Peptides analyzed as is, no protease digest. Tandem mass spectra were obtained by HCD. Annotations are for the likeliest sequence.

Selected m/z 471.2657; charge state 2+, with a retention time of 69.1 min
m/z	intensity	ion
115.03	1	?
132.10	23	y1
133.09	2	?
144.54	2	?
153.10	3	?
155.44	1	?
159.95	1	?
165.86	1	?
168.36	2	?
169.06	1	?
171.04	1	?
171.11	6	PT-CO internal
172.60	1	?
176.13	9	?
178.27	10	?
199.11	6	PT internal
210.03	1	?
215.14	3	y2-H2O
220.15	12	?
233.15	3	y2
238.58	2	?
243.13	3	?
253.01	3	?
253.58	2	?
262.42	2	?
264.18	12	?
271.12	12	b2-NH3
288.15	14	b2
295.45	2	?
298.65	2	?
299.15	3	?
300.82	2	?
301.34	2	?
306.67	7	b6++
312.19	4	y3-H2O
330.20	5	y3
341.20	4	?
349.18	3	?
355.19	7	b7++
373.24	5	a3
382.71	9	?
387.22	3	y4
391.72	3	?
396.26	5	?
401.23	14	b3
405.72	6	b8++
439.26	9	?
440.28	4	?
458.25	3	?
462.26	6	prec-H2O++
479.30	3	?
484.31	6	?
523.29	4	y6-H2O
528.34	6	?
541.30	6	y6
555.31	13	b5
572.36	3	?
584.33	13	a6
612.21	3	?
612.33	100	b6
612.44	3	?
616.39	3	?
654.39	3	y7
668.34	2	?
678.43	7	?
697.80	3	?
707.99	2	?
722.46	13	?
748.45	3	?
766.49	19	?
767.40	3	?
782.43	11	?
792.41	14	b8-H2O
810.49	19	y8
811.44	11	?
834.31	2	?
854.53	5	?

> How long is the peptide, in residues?
Number of residues: 9.

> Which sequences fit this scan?
MRLPGGPTL
Confidence: very strong

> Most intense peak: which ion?
That peak, m/z 612.33, is b6: the first 6 residues (MRLPGG), charge 1+.